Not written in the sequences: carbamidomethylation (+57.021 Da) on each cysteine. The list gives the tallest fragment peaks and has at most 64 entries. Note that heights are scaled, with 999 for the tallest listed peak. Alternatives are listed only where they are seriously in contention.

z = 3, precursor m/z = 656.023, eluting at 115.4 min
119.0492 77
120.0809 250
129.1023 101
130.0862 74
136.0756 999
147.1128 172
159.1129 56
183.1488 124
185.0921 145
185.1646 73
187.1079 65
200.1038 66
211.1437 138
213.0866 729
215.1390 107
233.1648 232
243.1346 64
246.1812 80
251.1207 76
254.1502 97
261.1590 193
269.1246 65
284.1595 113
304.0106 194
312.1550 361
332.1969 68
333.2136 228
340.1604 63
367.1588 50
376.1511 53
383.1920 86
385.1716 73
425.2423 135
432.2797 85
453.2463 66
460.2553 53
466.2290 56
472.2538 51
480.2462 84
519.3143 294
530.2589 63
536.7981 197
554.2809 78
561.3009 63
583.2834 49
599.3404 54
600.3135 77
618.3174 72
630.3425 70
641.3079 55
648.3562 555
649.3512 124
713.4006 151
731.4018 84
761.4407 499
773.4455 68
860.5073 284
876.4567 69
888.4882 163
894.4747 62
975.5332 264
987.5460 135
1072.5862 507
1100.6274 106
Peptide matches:
#1 FLAQGTLYPDVIESVSVK [99%]
Calculated mass: 1965.0459 Da; Bonds covered: 14 of 17; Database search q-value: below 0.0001; From protein: GMP synthase [glutamine-hydrolyzing] (guaA, A0AAI8MMW1); Taxon: Helicobacter cinaedi
Assigned peaks: immonium F = 120.0809, y1-18 = 129.1023, y1-17 = 130.0862, immonium Y = 136.0756, y1 = 147.1128, int(SV-28) = 159.1129, int(PD-28) = 185.0921, int(SV) = 187.1079, int(AQ) = 200.1038, int(PD) = 213.0866, int(TL) = 215.1390, a2 = 233.1648, int(IE) = 243.1346, y2 = 246.1812, b2 = 261.1590, int(PDV) = 312.1550, b3 = 332.1969, y3 = 333.2136, int(YPD) = 376.1511, int(PDVI) = 425.2423, y4 = 432.2797, b4 = 460.2553, y5 = 519.3143, y10(2+) = 536.7981, int(PDVIE) = 554.2809, b6-18 = 600.3135, y6-18 = 630.3425, y6 = 648.3562, b7-18 = 713.4006, b7 = 731.4018, y7 = 761.4407, y8 = 860.5073, b8-18 = 876.4567, b8 = 894.4747, y9 = 975.5332, y10 = 1072.5862

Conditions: The sample was taken from Helicobacter cinaedi CCUG 18818 = ATCC BAA-847. Experimental condition: strain: ATCC BAA-847. Proteins were subjected to digestion with trypsin. Recorded on Q Exactive HF.